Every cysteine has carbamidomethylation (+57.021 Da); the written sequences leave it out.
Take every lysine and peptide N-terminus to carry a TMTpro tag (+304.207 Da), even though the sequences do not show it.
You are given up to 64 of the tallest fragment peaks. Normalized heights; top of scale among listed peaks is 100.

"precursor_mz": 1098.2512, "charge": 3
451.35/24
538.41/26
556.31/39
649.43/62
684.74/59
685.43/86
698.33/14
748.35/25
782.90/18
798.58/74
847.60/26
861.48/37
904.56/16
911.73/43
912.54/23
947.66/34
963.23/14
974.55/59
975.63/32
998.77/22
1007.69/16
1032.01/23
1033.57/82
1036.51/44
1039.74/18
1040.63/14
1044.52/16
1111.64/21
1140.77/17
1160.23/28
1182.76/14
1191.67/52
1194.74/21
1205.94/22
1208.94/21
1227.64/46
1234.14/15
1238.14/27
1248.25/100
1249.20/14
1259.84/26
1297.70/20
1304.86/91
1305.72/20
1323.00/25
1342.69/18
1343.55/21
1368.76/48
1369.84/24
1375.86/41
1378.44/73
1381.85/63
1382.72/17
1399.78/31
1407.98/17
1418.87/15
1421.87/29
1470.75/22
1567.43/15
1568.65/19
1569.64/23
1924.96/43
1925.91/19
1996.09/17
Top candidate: DNDVLLHWAPVEEAGDSTQILFSK
Confidence: 0.99
Formula: C136[13C]14H232N32[15N]4O46
Precursor error: +1.4 ppm
Explained intensity: 75%
Backbone bonds with an ion: 20 of 23
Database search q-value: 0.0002
Protein match: TBC1 domain family member 17 (TBC1D17, Q9HA65)
Position in protein: 41-64
Protein's organism: Homo sapiens
Measured neutral mass: 3291.732 Da
Residues the ladder does not order: D1-D3, P10-V11
Fragment annotation:
451.35/24 "y1"
538.41/26 "y2"
556.31/39 "b7++"
649.43/62 "b8++ or b3"
684.74/59 "b9++"
685.43/86 "y3"
698.33/14 "unknown"
748.35/25 "b4"
782.90/18 "b11++"
798.58/74 "y4"
847.60/26 "b12++"
861.48/37 "b5"
904.56/16 "unknown"
911.73/43 "y5"
912.54/23 "y5 13C"
947.66/34 "b14++"
963.23/14 "y15++"
974.55/59 "b6"
975.63/32 "b6 13C"
998.77/22 "y16++"
1007.69/16 "unknown"
1032.01/23 "unknown"
1033.57/82 "b16++"
1036.51/44 "unknown"
1039.74/18 "y6"
1040.63/14 "y6 13C"
1044.52/16 "unknown"
1111.64/21 "b7"
1140.77/17 "y7"
1160.23/28 "y18++"
1182.76/14 "b19-H2O++"
1191.67/52 "b19++"
1194.74/21 "unknown"
1205.94/22 "unknown"
1208.94/21 "unknown"
1227.64/46 "y8"
1234.14/15 "unknown"
1238.14/27 "unknown"
1248.25/100 "b20++"
1249.20/14 "unknown"
1259.84/26 "unknown"
1297.70/20 "b8"
1304.86/91 "b21++"
1305.72/20 "unknown"
1323.00/25 "y21++"
1342.69/18 "y9"
1343.55/21 "unknown"
1368.76/48 "b9"
1369.84/24 "b9 13C"
1375.86/41 "unknown"
1378.44/73 "b22++"
1381.85/63 "unknown"
1382.72/17 "unknown"
1399.78/31 "y10"
1407.98/17 "unknown"
1418.87/15 "unknown"
1421.87/29 "b23++"
1470.75/22 "y11"
1567.43/15 "unknown"
1568.65/19 "unknown"
1569.64/23 "unknown"
1924.96/43 "y15"
1925.91/19 "y15 13C"
1996.09/17 "y16"

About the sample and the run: Source species: Homo sapiens. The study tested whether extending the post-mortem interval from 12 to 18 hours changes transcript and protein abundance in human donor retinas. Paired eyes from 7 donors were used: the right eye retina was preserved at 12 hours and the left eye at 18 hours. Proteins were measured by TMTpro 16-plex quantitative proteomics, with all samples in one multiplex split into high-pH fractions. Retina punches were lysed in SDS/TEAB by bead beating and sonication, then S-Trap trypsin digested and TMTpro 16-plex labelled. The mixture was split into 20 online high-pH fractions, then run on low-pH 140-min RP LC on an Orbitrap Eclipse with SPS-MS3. The protease here was trypsin. Peptides were fragmented with CID and the spectra were recorded on Orbitrap Eclipse. MS2 resolution: low (0.5 m/z tolerance).